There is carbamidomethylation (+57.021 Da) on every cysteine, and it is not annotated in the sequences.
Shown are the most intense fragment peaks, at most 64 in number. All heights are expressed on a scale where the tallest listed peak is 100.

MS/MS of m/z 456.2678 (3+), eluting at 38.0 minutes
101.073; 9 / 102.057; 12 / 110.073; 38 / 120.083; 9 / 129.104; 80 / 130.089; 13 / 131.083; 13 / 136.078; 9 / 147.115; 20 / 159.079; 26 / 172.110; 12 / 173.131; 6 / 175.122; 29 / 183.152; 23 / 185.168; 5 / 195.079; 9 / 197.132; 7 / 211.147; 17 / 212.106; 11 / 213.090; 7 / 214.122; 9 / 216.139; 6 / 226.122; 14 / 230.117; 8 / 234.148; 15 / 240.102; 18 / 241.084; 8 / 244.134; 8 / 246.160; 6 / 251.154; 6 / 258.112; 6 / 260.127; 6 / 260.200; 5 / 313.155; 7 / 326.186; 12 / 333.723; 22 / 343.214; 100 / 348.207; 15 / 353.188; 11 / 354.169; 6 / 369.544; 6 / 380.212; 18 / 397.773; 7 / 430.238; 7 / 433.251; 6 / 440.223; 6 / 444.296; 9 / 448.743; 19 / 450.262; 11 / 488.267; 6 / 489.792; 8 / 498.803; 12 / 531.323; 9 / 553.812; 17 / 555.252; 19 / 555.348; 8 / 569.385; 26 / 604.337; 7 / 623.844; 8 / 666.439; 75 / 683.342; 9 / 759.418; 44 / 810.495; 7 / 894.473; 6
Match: QELSDKPLLPAR - very strong
Precursor error: +14.6 ppm
Share of listed intensity explained: 50%
Backbone bonds with an ion: 8 of 11
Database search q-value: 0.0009
Protein match: Quinol oxidase subunit 2 (qoxA, A0A1D2L6J8)
Location: 299-310
Peak identities: y1 = 175.122; y2 = 246.160; y3 = 343.214; y3++ = 172.110; y5 = 569.385; y6 = 666.439; y6++ = 333.723; y7++ = 397.773; y9++ = 498.803; y10++ = 555.348; b2 = 258.112; y3-NH3 = 326.186; y9-H2O++ = 489.792; b2-H2O = 240.102; b2-NH3 = 241.084; b3-H2O = 353.188; b3-NH3 = 354.169; b4-H2O = 440.223; b5-H2O = 555.252; b6-H2O = 683.342; b8-NH3 = 894.473; a1 = 101.073; a2 = 230.117; precursor-H2O+++ = 450.262; internal PL-CO = 183.152; internal PL = 211.147; internal DK-CO = 216.139; internal DK = 244.134; immonium E = 102.057

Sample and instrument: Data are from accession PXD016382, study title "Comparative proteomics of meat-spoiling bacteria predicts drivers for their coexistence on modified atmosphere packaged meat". Recorded for this sample: material: bacterial cells; medium: meat simulation medium; time: exponential growth phase. Proteins were digested with trypsin. Instrument and fragmentation method: Q Exactive HF-X, HCD.